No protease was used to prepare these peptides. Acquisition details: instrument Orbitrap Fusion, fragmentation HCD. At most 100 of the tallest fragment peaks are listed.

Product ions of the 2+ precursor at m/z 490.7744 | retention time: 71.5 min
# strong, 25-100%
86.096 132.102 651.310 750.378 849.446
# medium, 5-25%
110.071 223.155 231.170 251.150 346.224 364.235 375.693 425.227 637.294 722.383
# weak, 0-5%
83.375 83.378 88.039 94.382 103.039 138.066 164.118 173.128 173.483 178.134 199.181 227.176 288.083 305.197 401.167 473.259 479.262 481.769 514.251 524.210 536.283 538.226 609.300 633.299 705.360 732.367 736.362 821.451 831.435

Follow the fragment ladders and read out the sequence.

The precursor at m/z 490.7744 with charge 2+ has a neutral mass of 979.534 Da.

b series read N-terminus first; origin at a proton (1.007):
b2 251.150: +250.143 = possibly H + L/I (order not shown)
b3 364.235: +113.085 = L/I
b4 479.262: +115.027 = D
b5 536.283: +57.021 = G
b6 651.310: +115.027 = D
b7 750.378: +99.068 = V
b8 849.446: +99.068 = V
The gap from the last b ion to the whole peptide (MH+, less water) is 113.08, which corresponds to L/I

That gives [250.143 Da]LDGDVVL; these steps do not settle the rest. Read L as L or I.

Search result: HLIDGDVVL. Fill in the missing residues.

250.143: HL, 250.143 by calculation
Whole peptide: calculated 979.534 Da, measured 979.534.

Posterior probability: 0.99
Annotated peaks:
imm. L/I 86.096
imm. D 88.039
imm. H 110.071
y1 132.102
int(LI-CO) 199.181
a2 223.155
int(LI) 227.176
y2 231.170
b2 251.150
int(DGD) 288.083
b3-H2O 346.224
b3 364.235
b7²⁺ 375.693
int(IDGD) 401.167
b8²⁺ 425.227
b4 479.262
precursor-H2O²⁺ 481.769
b5 536.283
b6-H2O 633.299
b6 651.310
a7 722.383
b7-H2O 732.367
b7 750.378
a8 821.451
b8-H2O 831.435
b8 849.446